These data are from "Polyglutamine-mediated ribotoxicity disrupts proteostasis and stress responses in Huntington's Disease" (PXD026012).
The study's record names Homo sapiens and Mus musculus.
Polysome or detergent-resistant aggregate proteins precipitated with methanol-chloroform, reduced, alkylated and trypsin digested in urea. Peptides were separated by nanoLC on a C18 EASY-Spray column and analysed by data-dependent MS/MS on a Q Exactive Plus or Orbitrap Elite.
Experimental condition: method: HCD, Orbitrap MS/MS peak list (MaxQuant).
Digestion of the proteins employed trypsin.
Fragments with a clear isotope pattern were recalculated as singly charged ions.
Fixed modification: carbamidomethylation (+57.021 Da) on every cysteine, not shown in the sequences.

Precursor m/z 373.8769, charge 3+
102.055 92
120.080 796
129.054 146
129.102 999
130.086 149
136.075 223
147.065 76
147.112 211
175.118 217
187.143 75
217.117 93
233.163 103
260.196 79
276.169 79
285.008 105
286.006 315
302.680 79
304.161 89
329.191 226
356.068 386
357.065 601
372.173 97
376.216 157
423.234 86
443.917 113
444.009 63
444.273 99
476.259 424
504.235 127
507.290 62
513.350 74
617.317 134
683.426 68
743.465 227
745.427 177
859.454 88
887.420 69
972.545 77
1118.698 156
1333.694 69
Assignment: FLNKLAEER
How sure: high
Explained intensity: 25%; Cleavages seen: 7 of 8; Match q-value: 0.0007; Measured neutral mass: 1118.609 Da
Annotated peaks: 175.118 y1 +R, 304.161 y2 +E, 504.235 y4 +AE, 617.317 y5 +L, 745.427 y6 +K, 859.454 y7 +N, 972.545 y8 +L, 233.163 a2, 102.055 Imm-E, 120.080 Imm-F